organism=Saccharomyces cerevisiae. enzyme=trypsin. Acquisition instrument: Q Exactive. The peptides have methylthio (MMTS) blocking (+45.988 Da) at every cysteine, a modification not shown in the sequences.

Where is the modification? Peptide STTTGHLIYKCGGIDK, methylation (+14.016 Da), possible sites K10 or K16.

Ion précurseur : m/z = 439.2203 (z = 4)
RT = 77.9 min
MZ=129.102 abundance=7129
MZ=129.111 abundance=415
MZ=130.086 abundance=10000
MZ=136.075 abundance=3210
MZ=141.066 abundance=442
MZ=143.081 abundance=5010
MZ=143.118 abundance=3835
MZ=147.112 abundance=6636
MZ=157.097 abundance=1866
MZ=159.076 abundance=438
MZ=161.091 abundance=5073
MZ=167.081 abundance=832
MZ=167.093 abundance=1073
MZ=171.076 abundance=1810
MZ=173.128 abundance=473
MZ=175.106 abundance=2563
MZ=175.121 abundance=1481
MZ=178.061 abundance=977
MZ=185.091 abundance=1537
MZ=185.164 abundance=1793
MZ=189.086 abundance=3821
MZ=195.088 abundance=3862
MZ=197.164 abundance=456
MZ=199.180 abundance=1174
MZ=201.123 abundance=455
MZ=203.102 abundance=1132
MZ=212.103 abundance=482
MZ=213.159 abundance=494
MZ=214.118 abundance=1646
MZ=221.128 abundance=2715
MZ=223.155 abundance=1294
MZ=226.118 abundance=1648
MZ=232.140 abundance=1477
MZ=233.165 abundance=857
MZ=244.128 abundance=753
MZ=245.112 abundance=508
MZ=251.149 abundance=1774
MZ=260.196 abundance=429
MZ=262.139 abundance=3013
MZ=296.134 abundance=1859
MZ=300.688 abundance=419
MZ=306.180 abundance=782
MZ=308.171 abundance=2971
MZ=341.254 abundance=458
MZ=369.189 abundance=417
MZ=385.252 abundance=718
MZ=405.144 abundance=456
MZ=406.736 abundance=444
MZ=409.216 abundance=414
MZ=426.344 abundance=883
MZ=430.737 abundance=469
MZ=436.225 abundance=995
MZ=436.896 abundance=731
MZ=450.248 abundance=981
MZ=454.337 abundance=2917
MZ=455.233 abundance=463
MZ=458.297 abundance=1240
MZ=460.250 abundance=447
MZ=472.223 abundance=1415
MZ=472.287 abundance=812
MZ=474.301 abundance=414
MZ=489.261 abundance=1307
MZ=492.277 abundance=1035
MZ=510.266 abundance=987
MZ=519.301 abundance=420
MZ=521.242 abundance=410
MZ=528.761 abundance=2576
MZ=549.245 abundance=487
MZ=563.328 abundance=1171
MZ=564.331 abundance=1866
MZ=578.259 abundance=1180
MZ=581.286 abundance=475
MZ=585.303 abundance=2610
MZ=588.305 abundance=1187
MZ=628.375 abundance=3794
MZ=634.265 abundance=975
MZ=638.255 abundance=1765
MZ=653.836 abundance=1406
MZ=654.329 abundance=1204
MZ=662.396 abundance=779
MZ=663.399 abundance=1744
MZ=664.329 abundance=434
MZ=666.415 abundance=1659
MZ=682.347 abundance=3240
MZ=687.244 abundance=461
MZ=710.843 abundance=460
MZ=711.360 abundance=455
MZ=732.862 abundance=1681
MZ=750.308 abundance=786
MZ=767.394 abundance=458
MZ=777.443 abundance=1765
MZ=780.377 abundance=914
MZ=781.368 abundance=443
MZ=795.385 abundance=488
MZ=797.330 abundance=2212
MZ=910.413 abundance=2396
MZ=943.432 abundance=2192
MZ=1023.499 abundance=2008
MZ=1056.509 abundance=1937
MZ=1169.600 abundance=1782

Answer: K10 (STTTGHLIYK[Methyl]CGGIDK). Checked against y1 at 147.112, y5 at 489.261 and y6 at 638.255: K10 fits, no fit for K16.

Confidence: 90%
Peak labels:
y1-H2O	129.102
y1-NH3	130.086
imm. Y	136.075
y1	147.112
a2	161.091
b2-H2O	171.076
b2	189.086
y2-H2O	244.128
y2-NH3	245.112
y2	262.139
int(TGH)	296.134
int(GHL)	308.171
int(TGHL)	409.216
y11+++	436.225
y12+++	455.233
y8++	472.223
y5	489.261
y9++	528.761
y10++	585.303
y6	638.255
y11++	653.836
y12++	682.347
y13++	732.862
y7	780.377
b15-H2O++	795.385
y8	943.432
y9	1056.509
y10	1169.600